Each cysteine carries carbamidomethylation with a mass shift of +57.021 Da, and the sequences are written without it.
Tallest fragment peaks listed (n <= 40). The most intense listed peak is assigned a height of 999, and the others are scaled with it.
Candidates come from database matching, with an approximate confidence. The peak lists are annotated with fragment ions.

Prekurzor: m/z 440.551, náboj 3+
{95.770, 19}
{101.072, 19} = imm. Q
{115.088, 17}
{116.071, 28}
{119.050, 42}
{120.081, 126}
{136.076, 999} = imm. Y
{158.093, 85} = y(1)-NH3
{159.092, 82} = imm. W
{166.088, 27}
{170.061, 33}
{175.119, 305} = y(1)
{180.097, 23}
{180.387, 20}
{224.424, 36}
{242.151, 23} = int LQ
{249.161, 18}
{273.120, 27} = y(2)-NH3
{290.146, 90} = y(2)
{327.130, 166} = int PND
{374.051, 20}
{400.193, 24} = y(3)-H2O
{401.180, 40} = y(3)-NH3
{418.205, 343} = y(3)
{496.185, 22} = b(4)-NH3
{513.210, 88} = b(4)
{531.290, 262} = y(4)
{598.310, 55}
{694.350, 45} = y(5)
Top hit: WPNDLYLQDR
Probability: 99%
Mods: none | Elemental formula: C60H86N16O18 | Share of listed intensity explained: 85% | Protein: Bifunctional ligase/repressor BirA (birA, P06709) | Location: 173-182 | Species: Escherichia coli | Precursor neutral mass: 1318.631 Da | Residues whose order the peaks leave open: W1-D4

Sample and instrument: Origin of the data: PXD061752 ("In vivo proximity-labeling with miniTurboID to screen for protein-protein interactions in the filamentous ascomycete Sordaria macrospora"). The sample was prepared from Sordaria macrospora. Mycelium grown 3 days in BMM, biotin pulse; lysis, Strep-Tactin affinity capture of biotinylated proteins, SDS-PAGE, in-gel trypsin digestion, C18 StageTips; nanoLC C18 on Q Exactive HF, data-dependent top10 HCD; MaxQuant LFQ. Protein digestion was performed with trypsin. Spectra from Q Exactive HF. Processing: isotope clusters collapsed and converted to charge 1; other peaks left as measured.